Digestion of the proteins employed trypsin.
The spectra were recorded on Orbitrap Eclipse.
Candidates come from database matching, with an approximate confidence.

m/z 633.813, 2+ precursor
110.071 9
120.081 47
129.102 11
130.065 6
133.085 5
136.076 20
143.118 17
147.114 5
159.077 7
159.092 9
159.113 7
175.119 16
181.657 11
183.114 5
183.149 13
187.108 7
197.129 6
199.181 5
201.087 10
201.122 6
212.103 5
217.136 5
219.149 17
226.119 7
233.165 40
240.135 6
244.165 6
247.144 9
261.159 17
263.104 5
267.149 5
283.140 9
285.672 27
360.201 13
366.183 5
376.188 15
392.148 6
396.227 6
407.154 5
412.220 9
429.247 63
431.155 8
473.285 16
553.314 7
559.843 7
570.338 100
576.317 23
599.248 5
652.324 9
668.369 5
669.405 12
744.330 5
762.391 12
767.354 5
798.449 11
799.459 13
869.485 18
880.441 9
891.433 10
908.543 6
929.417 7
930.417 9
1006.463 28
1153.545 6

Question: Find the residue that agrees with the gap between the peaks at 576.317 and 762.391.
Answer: Observed 186.074, residue mass 186.079, matched to tryptophan (W).

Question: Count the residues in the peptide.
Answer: Residue count: 10.

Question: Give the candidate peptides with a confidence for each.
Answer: LFDEWFPANK [0.99]

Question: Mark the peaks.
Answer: y1 = 147.114; y4 = 429.247; y5 = 576.317; y6 = 762.391; y7 = 891.433; y9 = 1153.545; b2 = 261.159; b3 = 376.188; b8 = 1006.463; y1-H2O = 129.102; y4-NH3 = 412.220; a2 = 233.165; internal PAN = 283.140; internal FDE = 392.148; internal DEW = 431.155; imm. F = 120.081; imm. W = 159.092
Looks chimeric with: FVEFYGEGVAEVPLANR/3 at m/z 632.99, with y1 = 175.119; b2 = 247.144; y3 = 360.201; y4 = 473.285; y5 = 570.338; y6 = 669.405; y7 = 798.449; y8 = 869.485